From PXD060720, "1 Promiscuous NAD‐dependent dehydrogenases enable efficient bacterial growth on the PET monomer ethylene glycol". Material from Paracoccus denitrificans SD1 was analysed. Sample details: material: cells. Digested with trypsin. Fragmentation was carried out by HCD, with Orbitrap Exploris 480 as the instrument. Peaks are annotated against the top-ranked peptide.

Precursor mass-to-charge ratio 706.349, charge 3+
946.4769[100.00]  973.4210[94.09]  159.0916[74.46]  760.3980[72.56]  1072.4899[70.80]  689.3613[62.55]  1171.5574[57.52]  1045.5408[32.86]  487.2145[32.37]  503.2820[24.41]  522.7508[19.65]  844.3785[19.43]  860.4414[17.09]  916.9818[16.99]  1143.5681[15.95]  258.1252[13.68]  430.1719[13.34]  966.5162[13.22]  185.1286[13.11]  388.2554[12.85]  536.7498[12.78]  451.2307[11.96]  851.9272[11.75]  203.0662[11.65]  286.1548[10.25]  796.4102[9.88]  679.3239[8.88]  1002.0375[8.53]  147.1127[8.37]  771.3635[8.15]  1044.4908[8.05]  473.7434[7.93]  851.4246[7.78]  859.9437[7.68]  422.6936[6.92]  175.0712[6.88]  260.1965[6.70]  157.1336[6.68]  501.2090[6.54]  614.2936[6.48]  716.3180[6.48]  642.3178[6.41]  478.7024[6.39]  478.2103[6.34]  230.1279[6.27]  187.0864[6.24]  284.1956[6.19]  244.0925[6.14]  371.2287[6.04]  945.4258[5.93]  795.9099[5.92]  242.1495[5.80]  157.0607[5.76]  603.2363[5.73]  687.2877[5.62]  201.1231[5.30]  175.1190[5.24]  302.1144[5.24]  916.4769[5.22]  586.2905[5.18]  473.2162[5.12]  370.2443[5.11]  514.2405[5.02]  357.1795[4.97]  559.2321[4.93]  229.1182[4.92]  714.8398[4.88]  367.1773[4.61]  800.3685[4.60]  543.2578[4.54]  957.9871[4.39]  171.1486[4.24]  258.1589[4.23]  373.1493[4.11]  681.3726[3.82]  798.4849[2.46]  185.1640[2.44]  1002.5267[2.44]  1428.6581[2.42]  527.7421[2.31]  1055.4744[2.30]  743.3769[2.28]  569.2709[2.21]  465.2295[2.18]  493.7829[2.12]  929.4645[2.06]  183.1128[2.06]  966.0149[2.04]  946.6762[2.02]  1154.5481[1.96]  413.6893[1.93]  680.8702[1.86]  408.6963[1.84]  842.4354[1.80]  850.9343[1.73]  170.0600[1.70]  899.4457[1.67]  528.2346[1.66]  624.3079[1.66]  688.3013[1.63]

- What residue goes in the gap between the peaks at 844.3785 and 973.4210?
  Here the gap is 129.0425, a match for glutamate (E) with its residue mass of 129.0426.

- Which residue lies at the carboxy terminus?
  Lysine (K)

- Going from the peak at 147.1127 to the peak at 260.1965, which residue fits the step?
  The gap comes to 113.0838. The residue that fits is leucine or isoleucine (L/I), residue mass 113.0841.

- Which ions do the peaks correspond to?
  147.1127 -> y(1), 260.1965 -> y(2), 388.2554 -> y(3), 503.2820 -> y(4), 689.3613 -> y(5), 760.3980 -> y(6), 946.4769 -> y(7), 473.7434 -> y(7)^2, 1045.5408 -> y(8), 957.9871 -> y(15)^2, 203.0662 -> b(2), 603.2363 -> b(5), 716.3180 -> b(6), 844.3785 -> b(7), 422.6936 -> b(7)^2, 973.4210 -> b(8), 487.2145 -> b(8)^2, 1072.4899 -> b(9), 536.7498 -> b(9)^2, 1171.5574 -> b(10), 679.3239 -> b(11)^2, 714.8398 -> b(12)^2, 370.2443 -> y(3)-18, 371.2287 -> y(3)-17, 743.3769 -> y(6)-17, 465.2295 -> y(7)-17^2, 413.6893 -> b(7)-18^2, 478.2103 -> b(8)-18^2, 478.7024 -> b(8)-17^2, 527.7421 -> b(9)-18^2, 528.2346 -> b(9)-17^2, 175.0712 -> a(2), 945.4258 -> a(8), 1044.4908 -> a(9), 1143.5681 -> a(10), 201.1231 -> internal EV-28, 229.1182 -> internal EV, 230.1279 -> internal WA-28, 242.1495 -> internal LQ, 244.0925 -> internal DQ, 258.1252 -> internal WA, 258.1589 -> internal VW-28, 286.1548 -> internal VW, 302.1144 -> internal WD, 357.1795 -> internal QEV, 373.1493 -> internal AWD, 430.1719 -> internal WDQ, 501.2090 -> internal AWDQ, 543.2578 -> internal WDQI, 559.2321 -> internal WAWD, 159.0916 -> W immonium

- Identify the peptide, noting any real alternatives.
  SDEDRLQEVVWAWDQIK
Estimated confidence: near certain
Competing matches: -